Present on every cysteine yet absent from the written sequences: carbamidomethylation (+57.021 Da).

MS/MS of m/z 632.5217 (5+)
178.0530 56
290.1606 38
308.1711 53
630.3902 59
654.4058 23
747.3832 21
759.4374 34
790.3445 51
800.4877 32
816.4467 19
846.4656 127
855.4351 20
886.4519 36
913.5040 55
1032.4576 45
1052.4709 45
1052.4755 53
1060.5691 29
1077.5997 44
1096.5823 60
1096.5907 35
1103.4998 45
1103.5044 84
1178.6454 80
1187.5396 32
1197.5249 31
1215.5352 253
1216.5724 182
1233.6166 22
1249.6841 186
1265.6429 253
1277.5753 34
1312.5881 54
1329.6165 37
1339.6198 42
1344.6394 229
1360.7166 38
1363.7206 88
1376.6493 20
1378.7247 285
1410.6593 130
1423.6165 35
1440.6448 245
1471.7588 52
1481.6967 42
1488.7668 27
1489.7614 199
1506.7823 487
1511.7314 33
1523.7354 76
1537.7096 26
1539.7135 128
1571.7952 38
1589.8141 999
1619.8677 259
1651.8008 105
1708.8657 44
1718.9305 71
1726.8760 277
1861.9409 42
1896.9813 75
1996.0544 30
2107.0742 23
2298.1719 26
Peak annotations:
y6-NH3 654.41
y8-NH3 913.50
b8 1052.47
y9-NH3 1060.57
y9 1077.60
y10 1178.65
a9 1187.54
b9-H2O 1197.52
b9 1215.54
y11 1249.68
b10 1312.59
y12-H2O 1360.72
y12 1378.72
b11-NH3 1423.62
b11 1440.64
y13-H2O 1488.77
y13-NH3 1489.76
y13 1506.78
b12 1539.71
y14 1619.87
y15 1718.93
Candidate peptides: {"CHKHQVFDYPQVLQEATFCVVLRGAR": 0.90}
Modified residues: only the fixed ones | Precursor mass error: +0.6 ppm | Backbone bonds with an ion: 10 of 25 | Protein match: Exostosin-2 (EXT2, Q93063) | Location: 300-325 | Protein's organism: Homo sapiens | Precursor neutral mass: 3157.572 Da

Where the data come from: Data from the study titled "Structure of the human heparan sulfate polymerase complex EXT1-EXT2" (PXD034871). Sample: Homo sapiens. Experimental condition: strain: FreeStyle 293-F; material: purified recombinant protein complex (EXT1-EXT2); genotype: co-expression of N-terminally truncated EXT1 and EXT2 (His-tagged, secreted); extract: in-gel trypsin digest. The digestion used trypsin. Instrument used: Q Exactive.